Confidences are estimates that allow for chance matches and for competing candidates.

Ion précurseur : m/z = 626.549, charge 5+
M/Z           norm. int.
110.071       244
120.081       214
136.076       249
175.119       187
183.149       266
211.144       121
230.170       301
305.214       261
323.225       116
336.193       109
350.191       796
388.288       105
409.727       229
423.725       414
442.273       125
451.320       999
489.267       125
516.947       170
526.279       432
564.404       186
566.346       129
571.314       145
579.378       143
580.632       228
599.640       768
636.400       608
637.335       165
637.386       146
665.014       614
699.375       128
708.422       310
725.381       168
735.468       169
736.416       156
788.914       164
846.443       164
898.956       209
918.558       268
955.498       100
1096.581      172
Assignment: [TMTpro]-ETHK[TMTpro]DDGGQYGITVANVVGQK[TMTpro] 90%
Formula: C118[13C]21H225N31[15N]6O43 | Monoisotopic mass: 3127.7084 Da | Intensity explained: 45% | Cleavages seen: 8 of 20 | Protein: Titin (TTN, Q8WZ42) | Protein positions: 24218-24238 | Organism: Homo sapiens | Order taken from the database: E1-Q9, T13-V17
Matched peaks: 451.32 [y1], 579.38 [y2], 636.40 [y3], 735.47 [y4], 788.91 [b9^2], 526.28 [b9^3], 580.63 [b10^3], 898.96 [b11^2], 599.64 [b11^3], 955.50 [b12^2], 637.34 [b12^3], 110.07 [Imm-H], 136.08 [Imm-Y], 305.21 [whole tag]

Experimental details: The sample derives from Homo sapiens. Proteolysis was carried out with trypsin. For these measurements the instrument was Orbitrap Exploris 480 and fragmentation was done by HCD.